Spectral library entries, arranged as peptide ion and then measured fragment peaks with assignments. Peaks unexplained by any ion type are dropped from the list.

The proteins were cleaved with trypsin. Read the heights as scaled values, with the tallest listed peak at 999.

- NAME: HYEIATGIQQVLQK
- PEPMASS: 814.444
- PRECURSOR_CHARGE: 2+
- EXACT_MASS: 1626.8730
Mass	Intensity	assignment
129.102	132	y1-H2O
130.086	101	y1-NH3
136.076	182	immonium Y
147.113	131	y1
213.162	24	internal VL
242.150	114	internal IQ
257.125	115	internal QQ
257.161	134	y2-H2O
258.145	252	y2-NH3
265.118	19	internal YE-CO
273.134	764	a2
275.171	141	y2
293.113	92	internal YE
301.129	999	b2
341.217	20	internal QVL
356.190	25	internal QQV
388.256	288	y3
400.216	22	internal TGIQ
412.161	458	b3-H2O
430.172	314	b3
487.323	116	y4
515.260	102	a4
543.255	225	b4
586.302	20	a5
598.359	37	y5-NH3
614.294	160	b5
615.381	64	y5
697.330	40	b6-H2O
715.341	42	b6
726.423	46	y6-NH3
743.438	44	y6
772.363	132	b7
885.444	228	b8
913.542	196	y8
1013.510	139	b9
1014.600	198	y9
1085.630	369	y10
1141.574	164	b10
1198.706	147	y11
1240.636	143	b11
1309.757	39	y12-H2O
1310.745	40	y12-NH3
1327.758	342	y12
1353.704	82	b12
1354.714	111	b12 13C
1490.832	177	y13
//
Conf.: 99%

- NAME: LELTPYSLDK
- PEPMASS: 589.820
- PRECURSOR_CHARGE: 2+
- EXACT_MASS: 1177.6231
Mass	Intensity	assignment
84.044	78	immonium E-H2O
84.081	114	immonium K-NH3
86.096	999	immonium L/I
102.055	82	immonium E
129.102	107	y1-H2O
130.086	52	y1-NH3
136.076	133	immonium Y
147.113	67	y1
173.128	28	internal SL-CO
201.123	15	internal SL
215.139	397	a2
225.122	12	b2-H2O
233.127	44	internal PY-CO
243.134	348	b2
261.123	32	internal PY
262.139	32	y2
330.145	16	internal PYS-H2O
348.155	53	internal PYS
356.217	32	b3
375.224	12	y3
457.263	12	b4
462.254	88	y4
576.266	42	internal PYSLD
704.364	19	y6-H2O
722.370	285	y6
806.386	14	y7-NH3
823.419	93	y7
918.492	13	y8-H2O
936.498	89	y8
//
Conf.: 99%

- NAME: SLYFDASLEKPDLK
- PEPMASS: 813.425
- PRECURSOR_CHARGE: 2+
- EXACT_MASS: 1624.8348
Mass	Intensity	assignment
120.081	97	immonium F
129.102	232	y1-H2O
130.086	96	y1-NH3
136.076	999	immonium Y
147.113	170	y1
173.128	526	a2
201.123	399	b2
240.134	79	internal EK-H2O
242.186	45	y2-H2O
258.144	48	internal EK
260.197	384	y2
263.102	53	internal FD
283.144	215	internal YF-CO
311.139	74	internal YF
326.169	35	internal PDL
334.140	22	internal FDA
346.177	22	b3-H2O
364.187	257	b3
401.201	47	internal ASLE
426.166	203	internal YFD
454.267	47	y4-H2O
472.277	391	y4
582.365	23	y5-H2O
600.371	180	y5
711.401	25	y6-H2O
729.417	123	y6
842.496	92	y7
929.528	204	y8
1000.569	243	y9
1115.595	256	y10
1244.649	24	y11-H2O
1262.662	229	y11
1366.640	48	b12
//
Conf.: 99%